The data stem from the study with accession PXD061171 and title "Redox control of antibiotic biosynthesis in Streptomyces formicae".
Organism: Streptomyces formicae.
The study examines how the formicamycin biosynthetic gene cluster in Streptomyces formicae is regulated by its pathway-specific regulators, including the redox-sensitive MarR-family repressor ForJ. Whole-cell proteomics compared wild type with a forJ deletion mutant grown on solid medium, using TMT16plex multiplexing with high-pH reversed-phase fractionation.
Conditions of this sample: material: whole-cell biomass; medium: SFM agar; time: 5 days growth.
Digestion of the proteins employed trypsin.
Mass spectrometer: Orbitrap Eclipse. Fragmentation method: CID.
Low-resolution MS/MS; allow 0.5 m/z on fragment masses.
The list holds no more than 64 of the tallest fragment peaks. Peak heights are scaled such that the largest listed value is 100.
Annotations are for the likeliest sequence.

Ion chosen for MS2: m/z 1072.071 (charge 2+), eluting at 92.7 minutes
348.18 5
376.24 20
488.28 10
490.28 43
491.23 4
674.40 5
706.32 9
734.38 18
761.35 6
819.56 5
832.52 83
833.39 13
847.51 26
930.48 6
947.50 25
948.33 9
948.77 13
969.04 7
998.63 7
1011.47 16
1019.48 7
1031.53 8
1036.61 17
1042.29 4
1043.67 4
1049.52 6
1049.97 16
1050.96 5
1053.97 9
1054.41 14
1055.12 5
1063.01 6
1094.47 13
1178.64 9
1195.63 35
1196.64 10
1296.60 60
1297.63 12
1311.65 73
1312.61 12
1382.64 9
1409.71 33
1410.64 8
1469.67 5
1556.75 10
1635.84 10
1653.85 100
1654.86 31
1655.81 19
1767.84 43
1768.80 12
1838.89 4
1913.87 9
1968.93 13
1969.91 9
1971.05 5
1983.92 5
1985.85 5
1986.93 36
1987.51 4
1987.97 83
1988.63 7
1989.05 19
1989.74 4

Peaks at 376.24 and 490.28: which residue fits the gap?
The separation is 114.04, consistent with asparagine (N) at residue mass 114.04.

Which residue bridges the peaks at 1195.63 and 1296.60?
The difference is 100.97, which corresponds to threonine (T), residue mass 101.05.

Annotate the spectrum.
488.28 (y4), 674.40 (y6), 761.35 (y7), 832.52 (y8), 947.50 (y9), 1094.47 (y10), 1195.63 (y11), 1296.60 (y12), 1409.71 (y13), 1556.75 (y14), 1653.85 (y15), 1767.84 (y16), 376.24 (b1), 490.28 (b2), 734.38 (b4), 847.51 (b5), 1049.52 (b7), 1311.65 (b9), 1382.64 (b10), 1469.67 (b11), 1968.93 (b16), 1635.84 (y15-H2O), 1031.53 (b7-H2O), 1178.64 (b8-H2O), 348.18 (a1), 706.32 (a4), 819.56 (a5), 1063.01 (prec-H2O(2+)), 491.23 (b2 iso1), 833.39 (y8 iso1), 948.33 (y9 iso1), 1297.63 (y12 iso1), 1312.61 (b9 iso1), 1410.64 (y13 iso1), 1654.86 (y15 iso1), 1768.80 (y16 iso1), 1969.91 (b16 iso1)

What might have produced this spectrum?
[+304.2071]-ANPFLTTFDASGETLVR (confidence 99%)

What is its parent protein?
Ig-like domain repeat protein (KY5_5117, A0A291QFC0), residues 231 to 247.

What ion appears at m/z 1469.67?
Identity of m/z 1469.67: b11 - the first 11 residues (ANPFLTTFDAS), charge 1+.

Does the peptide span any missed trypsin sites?
The peptide contains none.